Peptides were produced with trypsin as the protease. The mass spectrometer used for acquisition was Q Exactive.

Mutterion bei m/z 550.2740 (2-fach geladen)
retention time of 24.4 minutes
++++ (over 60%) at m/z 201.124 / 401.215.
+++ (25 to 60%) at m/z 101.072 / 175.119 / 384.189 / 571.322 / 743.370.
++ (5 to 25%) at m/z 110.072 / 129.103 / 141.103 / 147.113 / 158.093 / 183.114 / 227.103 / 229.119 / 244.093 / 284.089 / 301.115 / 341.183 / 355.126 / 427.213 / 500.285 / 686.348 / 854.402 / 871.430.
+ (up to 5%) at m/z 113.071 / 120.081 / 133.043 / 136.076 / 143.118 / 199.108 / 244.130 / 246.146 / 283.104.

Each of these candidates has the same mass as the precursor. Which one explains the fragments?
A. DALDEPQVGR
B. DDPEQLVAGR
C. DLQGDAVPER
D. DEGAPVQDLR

Chosen: C (DLQGDAVPER).

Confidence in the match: 0.99
Annotated peaks: y1+ at 175.119 | y3+ at 401.215 | y4+ at 500.285 | y5+ at 571.322 | y6+ at 686.348 | y7+ at 743.370 | y8+ at 871.430 | b2+ at 229.119 | y1-NH3+ at 158.093 | y3-NH3+ at 384.189 | y8-NH3+ at 854.402 | y8-H2O++ at 427.213 | a2+ at 201.124 | int(PE-CO) at 199.108 | int(PE) at 227.103 | int(GDA) at 244.093 | int(QGD) at 301.115 | immonium Q at 101.072